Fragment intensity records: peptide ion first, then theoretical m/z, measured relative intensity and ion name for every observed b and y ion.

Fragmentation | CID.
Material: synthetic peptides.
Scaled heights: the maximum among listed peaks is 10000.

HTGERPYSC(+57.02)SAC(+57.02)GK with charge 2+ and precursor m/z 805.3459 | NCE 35
[239.11,332] b2
[364.16,2524] y3
[421.20,156] b7++
[425.18,1262] b4
[435.20,681] y4
[522.23,1887] y5
[581.28,2502] b5
[588.25,1110] b10++
[593.26,906] y10++
[682.26,3325] y6
[686.29,1968] y12++
[703.78,2034] b12++
[732.29,10000] b13++
[736.82,9326] y13++
[769.30,3857] y7
[841.40,1724] b7
[1029.41,4031] y9
[1088.46,1147] b9
[1175.49,454] b10
[1185.51,2898] y10
[1246.53,3213] b11
[1371.58,6104] y12
[1406.56,660] b12
[1463.58,654] b13
[1472.63,923] y13

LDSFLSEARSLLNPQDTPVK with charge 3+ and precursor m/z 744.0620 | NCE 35
[229.12,584] b2
[246.18,51] y2
[280.16,108] y5++
[316.15,770] b3
[343.23,842] y3
[344.19,341] y6++
[392.71,1957] y7++
[444.28,2350] y4
[449.74,1085] y8++
[463.22,791] b4
[510.26,602] b9++
[553.78,532] b10++
[559.31,864] y5
[562.82,229] y10++
[576.30,1504] b5
[606.34,788] y11++
[610.32,4380] b11++
[666.86,3933] b12++
[684.39,1414] y12++
[687.37,1577] y6
[719.90,2146] y13++
[723.88,5581] b13++
[772.41,483] b14++
[784.42,10000] y7
[784.43,10000] y14++
[792.38,593] b7
[827.94,9785] y15++
[836.44,389] b15++
[863.41,677] b8
[884.48,5571] y16++
[893.95,856] b16++
[898.46,5850] y8
[944.48,1981] b17++
[958.02,1465] y17++
[993.00,679] b18++
[1001.53,8418] y18++
[1011.55,4304] y9
[1019.52,778] b9
[1042.54,1753] b19++
[1059.05,1882] y19++
[1106.55,665] b10
[1124.63,206] y10
[1211.66,818] y11
[1219.63,1284] b11
[1332.72,1016] b12
[1446.76,665] b13
[1654.88,22] y15

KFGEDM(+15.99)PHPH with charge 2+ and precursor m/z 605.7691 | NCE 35
[253.13,2761] y2
[276.17,705] b2
[289.13,19] b5++
[333.19,85] b3
[375.16,69] y6++
[390.19,784] y3
[411.18,225] b7++
[462.23,872] b4
[468.19,3782] y8++
[479.71,1755] b8++
[487.24,1158] y4
[528.23,1801] b9++
[541.72,3726] y9++
[577.26,10000] b5
[634.28,1812] y5
[724.30,889] b6
[749.30,1810] y6
[821.35,1003] b7
[878.35,126] y7
[935.37,2261] y8
[958.41,4866] b8
[1055.46,4849] b9
[1082.44,2883] y9

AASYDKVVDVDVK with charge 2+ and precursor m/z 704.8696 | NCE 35
[230.11,196] b3
[246.18,4526] y2
[361.21,835] y3
[368.19,20] b7++
[387.22,30] y7++
[393.18,111] b4
[417.72,32] b8++
[451.27,177] y8++
[460.28,4985] y4
[475.23,66] b9++
[508.20,1002] b5
[524.77,59] b10++
[575.30,1836] y5
[582.28,525] b11++
[590.32,746] y10++
[631.82,325] b12++
[633.83,3921] y11++
[636.30,682] b6
[669.35,959] y12++
[674.37,2988] y6
[735.37,2189] b7
[773.44,3154] y7
[834.44,1947] b8
[901.54,2827] y8
[949.46,7246] b9
[1016.56,2124] y9
[1048.53,1359] b10
[1163.56,10000] b11
[1179.63,518] y10
[1262.63,2214] b12
[1266.66,430] y11
[1337.69,15] y12

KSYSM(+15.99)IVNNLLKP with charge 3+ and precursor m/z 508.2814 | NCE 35
[190.10,1] b3++
[216.13,14] b2
[244.17,785] y2
[292.69,29] y5++
[307.14,31] b5++
[349.71,233] y6++
[357.25,458] y3
[363.68,172] b6++
[379.20,36] b3
[399.25,368] y7++
[413.21,707] b7++
[455.79,116] y8++
[466.23,49] b4
[470.23,1371] b8++
[470.33,1371] y4
[527.26,184] b9++
[529.31,30] y9++
[583.80,1125] b10++
[584.38,938] y5
[613.27,222] b5
[640.34,3521] b11++
[698.42,711] y6
[704.39,10000] b12++
[726.35,350] b6
[797.49,133] y7
[825.42,144] b7
[910.57,29] y8
[939.46,19] b8
[1053.50,26] b9
[1057.61,2] y9
[1144.64,1] y10
[1166.59,120] b10
[1279.67,814] b11

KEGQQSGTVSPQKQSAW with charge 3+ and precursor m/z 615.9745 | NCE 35
[205.10,6802] y1
[222.12,18] b4++
[258.14,105] b2
[276.13,1289] y2
[286.15,3] b5++
[310.16,12] y5++
[315.17,76] b3
[329.66,51] b6++
[358.17,14] b7++
[363.17,453] y3
[374.19,48] y6++
[408.70,150] b8++
[422.72,6626] y7++
[443.22,342] b4
[458.23,1449] b9++
[466.24,2515] y8++
[491.22,319] y4
[501.75,4346] b10++
[515.77,484] y9++
[550.27,221] b11++
[566.29,78] y10++
[571.28,313] b5
[619.32,33] y5
[638.32,156] y12++
[658.32,150] b6
[678.35,1285] b13++
[702.35,100] y13++
[715.34,142] b7
[742.38,4573] b14++
[747.38,312] y6
[766.38,33] y14++
[785.89,10000] b15++
[794.89,134] y15++
[816.38,565] b8
[844.43,5054] y7
[859.41,211] y16++
[915.45,1919] b9
[931.46,2363] y8
[1002.49,2275] b10
[1030.53,142] y9
[1099.54,5] b11
[1131.58,12] y10
[1188.60,12] y11
[1227.60,14] b12

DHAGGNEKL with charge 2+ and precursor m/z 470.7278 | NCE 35
[219.59,147] b5++
[252.14,114] y4++
[253.09,9556] b2
[260.20,1053] y2
[276.61,101] b6++
[280.66,134] y5++
[324.13,4282] b3
[381.15,1605] b4
[389.24,573] y3
[405.18,5786] b8++
[413.21,4922] y8++
[438.17,914] b5
[503.28,167] y4
[552.22,1295] b6
[560.30,844] y5
[617.33,5737] y6
[681.26,7759] b7
[688.36,10000] y7
[809.35,1777] b8
[825.42,168] y8

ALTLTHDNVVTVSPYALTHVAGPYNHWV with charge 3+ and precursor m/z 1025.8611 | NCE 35
[286.18,44] b3
[304.17,269] y2
[399.26,98] b4
[408.20,136] y6++
[436.71,167] y7++
[441.22,954] y3
[472.22,279] y8++
[483.26,391] b9++
[500.31,488] b5
[521.76,196] y9++
[555.27,837] y4
[583.31,294] b11++
[590.29,567] y10++
[632.85,264] b12++
[637.37,756] b6
[640.81,984] y11++
[676.36,665] b13++
[697.35,783] y12++
[718.33,420] y5
[752.39,2631] b7
[806.42,476] b15++
[815.38,4436] y6
[841.94,662] b16++
[866.44,1915] b8
[872.40,10000] y7
[898.48,1106] b17++
[943.44,9454] y8
[949.01,1409] b18++
[965.51,5695] b9
[1006.50,4567] y18++
[1017.54,623] b19++
[1042.51,3816] y9
[1064.57,5720] b10
[1105.57,993] y20++
[1165.62,1553] b11
[1179.57,4312] y10
[1179.63,4312] b23++
[1264.69,5252] b12
[1280.62,4702] y11
[1318.18,5514] b25++
[1351.72,3830] b13
[1393.70,1972] y12
[1448.77,107] b14
[1464.74,936] y13
[1502.77,64] y27++
[1611.84,543] b15
[1627.80,330] y14
[1682.87,496] b16
[1724.85,2798] y15
[1795.96,993] b17
[1811.89,1505] y16
[1897.01,883] b18
[1910.95,90] y17

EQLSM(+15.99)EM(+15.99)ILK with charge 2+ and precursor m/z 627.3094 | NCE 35
[258.11,701] b2
[260.20,1754] y2
[325.18,1130] y5++
[371.19,449] b3
[373.28,1234] y3
[398.70,90] y6++
[442.22,581] y7++
[458.22,136] b4
[498.76,4163] y8++
[520.32,1438] y4
[562.79,156] y9++
[605.26,463] b5
[649.36,2603] y5
[734.30,170] b6
[796.39,2477] y6
[881.34,194] b7
[883.43,10000] y7
[994.42,289] b8
[996.51,2749] y8
[1107.51,692] b9